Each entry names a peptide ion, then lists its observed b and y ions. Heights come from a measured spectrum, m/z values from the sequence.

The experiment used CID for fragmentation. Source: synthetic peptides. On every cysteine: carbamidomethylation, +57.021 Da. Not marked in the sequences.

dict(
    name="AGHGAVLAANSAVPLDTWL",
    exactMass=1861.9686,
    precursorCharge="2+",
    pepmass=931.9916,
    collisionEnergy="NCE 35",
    ions=[(318.181, 2, "y2"), (419.229, 1, "y3"), (493.252, 3, "b6"), (606.336, 3, "b7"), (677.373, 5, "b8"), (744.393, 93, "y6"), (748.410, 6, "b9"), (773.405, 5, "b17²⁺"), (843.461, 13, "y7"), (862.453, 5, "b10"), (866.444, 15, "b18²⁺"), (867.962, 4, "y17²⁺"), (896.473, 3, "y18²⁺"), (914.498, 8, "y8"), (949.485, 2, "b11"), (1001.530, 2, "y9"), (1020.522, 8, "b12"), (1115.573, 1, "y10"), (1119.591, 100, "b13"), (1186.610, 3, "y11"), (1257.647, 2, "y12"), (1329.727, 3, "b15"), (1370.731, 2, "y13"), (1444.754, 2, "b16"), (1545.802, 1, "b17")]
)

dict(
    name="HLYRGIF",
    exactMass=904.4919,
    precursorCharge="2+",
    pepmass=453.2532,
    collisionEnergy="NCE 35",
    ions=[(166.086, 8, "y1"), (251.150, 53, "b2"), (285.661, 3, "b4²⁺"), (314.172, 3, "b5²⁺"), (336.192, 2, "y3"), (370.714, 46, "b6²⁺"), (414.214, 2, "b3"), (492.293, 4, "y4"), (570.315, 1, "b4"), (627.336, 1, "b5"), (655.356, 100, "y5"), (740.420, 10, "b6"), (768.440, 41, "y6")]
)

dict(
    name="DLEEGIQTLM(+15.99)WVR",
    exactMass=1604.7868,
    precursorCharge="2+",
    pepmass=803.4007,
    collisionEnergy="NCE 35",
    ions=[(229.118, 2, "b2"), (274.187, 15, "y2"), (358.161, 9, "b3"), (411.221, 6, "y6²⁺"), (460.267, 43, "y3"), (475.250, 3, "y7²⁺"), (487.203, 14, "b4"), (531.792, 2, "y8²⁺"), (544.225, 22, "b5"), (560.303, 12, "y9²⁺"), (607.302, 73, "y4"), (624.824, 12, "y10²⁺"), (657.309, 65, "b6"), (689.345, 26, "y11²⁺"), (720.386, 34, "y5"), (745.887, 12, "y12²⁺"), (785.368, 100, "b7"), (821.434, 50, "y6"), (886.415, 17, "b8"), (949.492, 80, "y7"), (999.499, 29, "b9"), (1062.576, 9, "y8"), (1119.598, 33, "y9"), (1146.535, 33, "b10"), (1248.641, 12, "y10"), (1332.614, 19, "b11"), (1377.683, 3, "y11"), (1431.682, 58, "b12")]
)

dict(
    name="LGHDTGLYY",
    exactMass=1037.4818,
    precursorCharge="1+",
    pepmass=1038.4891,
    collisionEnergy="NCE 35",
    ions=[(423.199, 5, "b4"), (524.246, 6, "b5"), (581.268, 8, "b6"), (616.298, 1, "y5"), (694.352, 46, "b7"), (857.415, 100, "b8"), (868.384, 26, "y7"), (925.405, 2, "y8")]
)

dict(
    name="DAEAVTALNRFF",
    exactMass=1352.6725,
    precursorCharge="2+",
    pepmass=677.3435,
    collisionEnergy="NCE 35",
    ions=[(313.155, 15, "y2"), (316.114, 3, "b3"), (384.214, 1, "y6²⁺"), (387.151, 8, "b4"), (469.256, 6, "y3"), (486.219, 16, "b5"), (521.270, 100, "b10²⁺"), (583.299, 19, "y4"), (584.311, 7, "y10²⁺"), (587.267, 9, "b6"), (594.804, 33, "b11²⁺"), (619.830, 2, "y11²⁺"), (658.304, 10, "b7"), (696.383, 18, "y5"), (767.420, 10, "y6"), (771.388, 15, "b8"), (868.468, 27, "y7"), (885.431, 4, "b9"), (967.536, 5, "y8"), (1038.573, 3, "y9"), (1041.532, 51, "b10"), (1188.601, 8, "b11")]
)

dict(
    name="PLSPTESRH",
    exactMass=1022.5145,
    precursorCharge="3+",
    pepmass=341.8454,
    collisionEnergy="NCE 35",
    ions=[(156.077, 21, "y1"), (200.109, 33, "y3²⁺"), (211.144, 17, "b2"), (264.630, 6, "y4²⁺"), (298.176, 23, "b3"), (312.178, 5, "y2"), (315.154, 6, "y5²⁺"), (363.680, 33, "y6²⁺"), (395.229, 3, "b4"), (399.210, 37, "y3"), (407.196, 100, "y7²⁺"), (434.730, 24, "b8²⁺"), (463.738, 35, "y8²⁺"), (496.277, 9, "b5"), (528.253, 24, "y4"), (625.319, 8, "b6"), (629.300, 3, "y5"), (726.353, 1, "y6")]
)

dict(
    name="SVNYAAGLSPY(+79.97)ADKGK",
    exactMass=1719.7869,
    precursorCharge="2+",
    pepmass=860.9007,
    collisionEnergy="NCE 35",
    ions=[(301.151, 4, "b3"), (332.229, 10, "y3"), (447.256, 6, "y4"), (464.214, 5, "b4"), (473.208, 3, "y8²⁺"), (518.293, 10, "y5"), (529.750, 3, "y9²⁺"), (535.251, 5, "b5"), (558.260, 3, "y10²⁺"), (593.779, 2, "y11²⁺"), (606.288, 7, "b6"), (629.297, 6, "y12²⁺"), (663.310, 6, "b7"), (710.829, 9, "y13²⁺"), (759.337, 17, "b14²⁺"), (761.323, 7, "y6"), (767.851, 22, "y14²⁺"), (776.394, 19, "b8"), (787.848, 3, "b15²⁺"), (817.385, 10, "y15²⁺"), (945.408, 100, "y8"), (960.479, 2, "b10"), (1058.492, 16, "y9"), (1115.513, 65, "y10"), (1186.550, 41, "y11"), (1203.508, 2, "b11"), (1257.588, 20, "y12"), (1274.545, 2, "b12"), (1389.572, 5, "b13"), (1420.651, 3, "y13"), (1517.667, 3, "b14"), (1574.689, 2, "b15")]
)

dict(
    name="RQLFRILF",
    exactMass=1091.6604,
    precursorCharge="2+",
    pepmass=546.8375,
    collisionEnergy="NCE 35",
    ions=[(166.086, 5, "y1"), (274.681, 1, "y4²⁺"), (279.170, 12, "y2"), (285.167, 6, "b2"), (348.216, 1, "y5²⁺"), (351.214, 66, "b5²⁺"), (392.254, 3, "y3"), (398.251, 15, "b3"), (407.756, 36, "b6²⁺"), (464.298, 100, "b7²⁺"), (468.787, 5, "y7²⁺"), (695.424, 8, "y5"), (701.421, 4, "b5"), (808.508, 19, "y6"), (814.505, 1, "b6"), (936.567, 34, "y7")]
)

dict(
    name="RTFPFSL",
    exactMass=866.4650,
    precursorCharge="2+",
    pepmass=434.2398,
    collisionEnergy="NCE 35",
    ions=[(132.102, 16, "y1"), (219.134, 62, "y2"), (251.642, 3, "b4²⁺"), (258.156, 6, "b2"), (325.176, 4, "b5²⁺"), (366.202, 5, "y3"), (368.692, 57, "b6²⁺"), (405.224, 38, "b3"), (463.255, 33, "y4"), (502.277, 3, "b4"), (610.324, 8, "y5"), (649.346, 100, "b5"), (736.378, 97, "b6")]
)

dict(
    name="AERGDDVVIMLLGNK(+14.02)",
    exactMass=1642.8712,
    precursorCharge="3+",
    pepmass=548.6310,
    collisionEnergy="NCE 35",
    ions=[(201.087, 1, "b2"), (275.171, 8, "y2"), (279.684, 1, "y5²⁺"), (332.193, 96, "y3"), (345.204, 5, "y6²⁺"), (372.170, 3, "b7²⁺"), (401.746, 16, "y7²⁺"), (414.210, 3, "b4"), (421.704, 17, "b8²⁺"), (445.277, 55, "y4"), (451.281, 8, "y8²⁺"), (478.246, 45, "b9²⁺"), (500.815, 3, "y9²⁺"), (529.237, 21, "b5"), (558.361, 26, "y5"), (600.308, 71, "b11²⁺"), (644.263, 6, "b6"), (656.850, 100, "b12²⁺"), (685.361, 24, "b13²⁺"), (689.401, 24, "y6"), (722.403, 4, "y13²⁺"), (742.382, 17, "b14²⁺"), (743.332, 24, "b7"), (802.486, 15, "y7"), (842.400, 25, "b8"), (901.554, 1, "y8"), (955.484, 9, "b9"), (1086.525, 5, "b10"), (1199.609, 2, "b11")]
)

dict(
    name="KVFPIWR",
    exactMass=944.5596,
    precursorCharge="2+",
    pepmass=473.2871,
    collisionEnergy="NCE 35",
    ions=[(175.119, 2, "y1"), (228.171, 6, "b2"), (286.171, 3, "y4²⁺"), (359.705, 7, "y5²⁺"), (361.198, 2, "y2"), (375.239, 9, "b3"), (571.335, 53, "y4"), (585.376, 1, "b5"), (718.404, 100, "y5"), (771.455, 2, "b6"), (817.472, 56, "y6")]
)

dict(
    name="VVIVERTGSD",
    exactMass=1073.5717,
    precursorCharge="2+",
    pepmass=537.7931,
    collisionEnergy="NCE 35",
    ions=[(199.144, 22, "b2"), (221.077, 4, "y2"), (278.098, 2, "y3"), (312.228, 19, "b3"), (379.146, 7, "y4"), (411.297, 11, "b4"), (427.758, 2, "b8²⁺"), (438.725, 35, "y8²⁺"), (471.274, 13, "b9²⁺"), (488.259, 2, "y9²⁺"), (664.290, 37, "y6"), (696.440, 13, "b6"), (763.358, 49, "y7"), (797.488, 6, "b7"), (854.509, 8, "b8"), (876.442, 100, "y8"), (941.541, 4, "b9"), (975.511, 2, "y9")]
)